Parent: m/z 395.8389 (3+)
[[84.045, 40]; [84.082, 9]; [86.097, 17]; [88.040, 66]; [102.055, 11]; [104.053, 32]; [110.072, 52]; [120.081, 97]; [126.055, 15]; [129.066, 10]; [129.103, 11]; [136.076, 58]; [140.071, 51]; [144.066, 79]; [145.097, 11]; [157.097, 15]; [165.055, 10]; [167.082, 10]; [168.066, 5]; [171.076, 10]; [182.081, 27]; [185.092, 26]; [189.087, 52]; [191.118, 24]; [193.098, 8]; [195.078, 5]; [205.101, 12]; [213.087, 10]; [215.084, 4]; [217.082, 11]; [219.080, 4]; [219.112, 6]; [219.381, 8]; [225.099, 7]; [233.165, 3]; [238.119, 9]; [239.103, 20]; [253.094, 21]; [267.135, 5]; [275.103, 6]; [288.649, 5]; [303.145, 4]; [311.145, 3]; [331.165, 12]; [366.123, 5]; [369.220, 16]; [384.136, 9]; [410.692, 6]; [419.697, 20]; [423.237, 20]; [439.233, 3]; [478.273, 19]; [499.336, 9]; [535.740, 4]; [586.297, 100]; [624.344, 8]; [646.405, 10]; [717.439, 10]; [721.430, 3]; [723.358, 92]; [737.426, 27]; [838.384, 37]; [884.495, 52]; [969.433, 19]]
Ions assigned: 267.135 y2; 423.237 y3; 586.297 y4; 723.358 y5; 838.384 y6; 419.697 y6++; 969.433 y7; 535.740 y8++; 217.082 b2; 410.692 y6-H2O++; 88.040 a1; 189.087 a2; 225.099 internal DH-CO; 253.094 internal DH; 384.136 internal MDH; 104.053 immonium M; 110.072 immonium H; 120.081 immonium F; 136.076 immonium Y
Assignment: DTMDHYRTF
Assignment confidence: 99%
Elemental formula: C51H72N14O17S; Theoretical neutral mass: 1184.4921 Da; Mass error: +2.4 ppm; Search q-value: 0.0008; Taxon: Homo sapiens; Measured neutral mass: 1184.495 Da

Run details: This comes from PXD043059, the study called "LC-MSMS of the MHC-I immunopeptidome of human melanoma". The sample derives from Homo sapiens. Keep in mind that nobody digested this sample with a protease before measuring it. Instrument = orbitrap.